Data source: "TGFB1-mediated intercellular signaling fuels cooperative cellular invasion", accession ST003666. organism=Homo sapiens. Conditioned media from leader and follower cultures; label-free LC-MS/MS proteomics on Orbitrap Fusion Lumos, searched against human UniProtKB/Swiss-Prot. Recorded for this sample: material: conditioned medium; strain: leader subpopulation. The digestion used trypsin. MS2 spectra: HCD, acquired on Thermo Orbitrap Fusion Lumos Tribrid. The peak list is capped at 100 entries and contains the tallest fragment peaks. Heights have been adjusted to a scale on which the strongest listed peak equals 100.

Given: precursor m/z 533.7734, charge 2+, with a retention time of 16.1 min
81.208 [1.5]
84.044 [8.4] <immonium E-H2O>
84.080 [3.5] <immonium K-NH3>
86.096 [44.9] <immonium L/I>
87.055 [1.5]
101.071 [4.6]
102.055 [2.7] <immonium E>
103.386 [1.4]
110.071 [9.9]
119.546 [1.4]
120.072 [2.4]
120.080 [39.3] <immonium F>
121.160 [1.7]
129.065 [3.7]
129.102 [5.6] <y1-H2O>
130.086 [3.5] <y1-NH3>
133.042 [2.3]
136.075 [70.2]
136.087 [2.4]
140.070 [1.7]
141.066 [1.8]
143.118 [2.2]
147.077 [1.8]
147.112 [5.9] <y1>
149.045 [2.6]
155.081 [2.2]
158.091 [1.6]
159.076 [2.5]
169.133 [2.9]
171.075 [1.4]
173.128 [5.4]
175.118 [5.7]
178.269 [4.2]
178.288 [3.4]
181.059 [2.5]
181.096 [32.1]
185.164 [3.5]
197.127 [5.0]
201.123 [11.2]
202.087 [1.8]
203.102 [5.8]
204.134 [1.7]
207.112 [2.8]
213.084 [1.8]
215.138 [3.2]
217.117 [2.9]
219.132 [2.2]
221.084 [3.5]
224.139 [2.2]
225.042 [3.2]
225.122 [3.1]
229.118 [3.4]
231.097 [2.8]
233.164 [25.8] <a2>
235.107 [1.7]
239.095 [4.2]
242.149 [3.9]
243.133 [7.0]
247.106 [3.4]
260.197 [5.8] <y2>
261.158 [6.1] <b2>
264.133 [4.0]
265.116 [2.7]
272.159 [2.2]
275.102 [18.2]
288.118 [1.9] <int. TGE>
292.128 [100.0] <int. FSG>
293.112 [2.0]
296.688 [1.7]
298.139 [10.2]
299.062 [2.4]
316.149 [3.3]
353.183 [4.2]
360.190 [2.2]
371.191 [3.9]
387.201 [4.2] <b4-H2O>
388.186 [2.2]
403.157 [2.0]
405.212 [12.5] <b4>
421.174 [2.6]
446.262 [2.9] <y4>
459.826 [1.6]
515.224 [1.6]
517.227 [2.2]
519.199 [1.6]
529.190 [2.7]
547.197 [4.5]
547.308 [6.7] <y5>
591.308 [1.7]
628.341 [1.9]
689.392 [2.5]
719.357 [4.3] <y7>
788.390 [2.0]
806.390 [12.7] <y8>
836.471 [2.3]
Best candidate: LFSGDTGEIK (prob. 0.90)
Modified residues: none
Formula: C47H75N11O17
Share of listed intensity explained: 46%
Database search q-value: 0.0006
Source protein: RuvB-like 2 (RUVBL2, Q9Y230)
Location: 260-269
Taxon: Homo sapiens
Peptide ends: one end was not made by the enzyme